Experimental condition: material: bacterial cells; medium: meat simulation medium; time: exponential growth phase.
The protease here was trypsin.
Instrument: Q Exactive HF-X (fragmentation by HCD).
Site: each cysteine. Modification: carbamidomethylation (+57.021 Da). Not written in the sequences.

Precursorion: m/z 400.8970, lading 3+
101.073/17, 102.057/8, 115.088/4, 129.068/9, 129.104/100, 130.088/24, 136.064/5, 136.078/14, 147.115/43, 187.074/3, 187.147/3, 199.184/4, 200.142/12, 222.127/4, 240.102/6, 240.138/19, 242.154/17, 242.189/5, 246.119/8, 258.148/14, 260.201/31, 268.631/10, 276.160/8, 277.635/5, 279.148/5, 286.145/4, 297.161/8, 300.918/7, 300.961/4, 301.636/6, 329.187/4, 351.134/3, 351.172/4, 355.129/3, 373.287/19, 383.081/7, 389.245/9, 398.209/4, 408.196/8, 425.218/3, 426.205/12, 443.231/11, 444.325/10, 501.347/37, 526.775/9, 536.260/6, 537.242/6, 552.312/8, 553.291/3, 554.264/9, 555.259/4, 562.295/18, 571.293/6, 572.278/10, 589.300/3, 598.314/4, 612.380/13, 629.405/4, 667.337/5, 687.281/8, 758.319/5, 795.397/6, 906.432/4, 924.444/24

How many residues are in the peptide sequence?
The peptide has 11 residues.

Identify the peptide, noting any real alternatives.
EKGEQQGALLK
Confidence: confident

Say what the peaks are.
- 147.115: y1
- 260.201: y2
- 373.287: y3
- 187.147: y3^2+
- 444.325: y4
- 501.347: y5
- 629.405: y6
- 258.148: b2
- 572.278: b5
- 129.104: y1-H2O
- 130.088: y1-NH3
- 242.189: y2-H2O
- 612.380: y6-NH3
- 240.138: b2-H2O
- 297.161: b3-H2O
- 426.205: b4-H2O
- 554.264: b5-H2O
- 277.635: b5-H2O^2+
- 102.057: a1
- 129.068: int GA
- 187.074: int GE
- 242.154: int GAL
- 443.231: int KGEQ
- 101.073: imm Q

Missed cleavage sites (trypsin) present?
Yes, 1; the enzyme did not cut after K2.